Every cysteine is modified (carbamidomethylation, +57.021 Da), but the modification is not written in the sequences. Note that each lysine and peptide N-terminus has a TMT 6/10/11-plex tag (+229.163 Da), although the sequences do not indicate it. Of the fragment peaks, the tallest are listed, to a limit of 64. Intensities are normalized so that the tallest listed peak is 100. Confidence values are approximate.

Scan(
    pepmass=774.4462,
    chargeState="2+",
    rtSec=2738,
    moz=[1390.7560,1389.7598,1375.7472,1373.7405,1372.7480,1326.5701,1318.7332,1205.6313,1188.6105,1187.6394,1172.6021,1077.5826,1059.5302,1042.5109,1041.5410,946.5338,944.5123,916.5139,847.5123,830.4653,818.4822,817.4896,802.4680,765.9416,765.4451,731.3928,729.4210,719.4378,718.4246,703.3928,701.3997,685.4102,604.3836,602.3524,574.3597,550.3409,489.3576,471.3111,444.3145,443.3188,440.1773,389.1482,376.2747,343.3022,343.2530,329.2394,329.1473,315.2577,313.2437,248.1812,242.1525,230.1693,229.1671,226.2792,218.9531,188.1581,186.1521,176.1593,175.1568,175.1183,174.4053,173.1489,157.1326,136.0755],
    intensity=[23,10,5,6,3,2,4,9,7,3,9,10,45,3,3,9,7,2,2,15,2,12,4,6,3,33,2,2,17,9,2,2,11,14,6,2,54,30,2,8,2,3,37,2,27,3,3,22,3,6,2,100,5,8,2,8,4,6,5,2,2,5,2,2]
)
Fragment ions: y1 at 376.27, y2 at 489.36, y3 at 604.38, y4 at 718.42, y5 at 817.49, y6 at 946.53, y7 at 1077.58, y8 at 1205.63, b1 at 343.25, b2 at 471.31, b3 at 602.35, b4 at 731.39, b5 at 830.47, b6 at 944.51, b7 at 1059.53, b8 at 1172.60, y4-NH3 at 701.40, y8-H2O at 1187.64, y8-NH3 at 1188.61, b7-NH3 at 1042.51, a1 at 315.26, a2 at 443.32, a3 at 574.36, a5 at 802.47, a6 at 916.51, precursor-H2O(2+) at 765.45, precursor-NH3(2+) at 765.94, internal QME at 389.15, whole tag at 230.17
Ranked matches:
1. LQMEVNDIK 99%
PTMs: only the fixed ones
Chemical formula: C62[13C]8H120N14[15N]2O20S
Calculated mass: 1546.8795 Da
Share of listed intensity explained: 77%
Bond coverage: 8 of 8
Protein match: SH3 domain-containing kinase-binding protein 1 (SH3KBP1, Q96B97)

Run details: Taxonomy: Homo sapiens. Experimental condition: strain: SaOS-2; material: osteosarcoma cells; tmt mix: MST4 overexpression and empty vector control, three replicates each. The protease here was trypsin. Spectra from Orbitrap Fusion, fragmentation method HCD.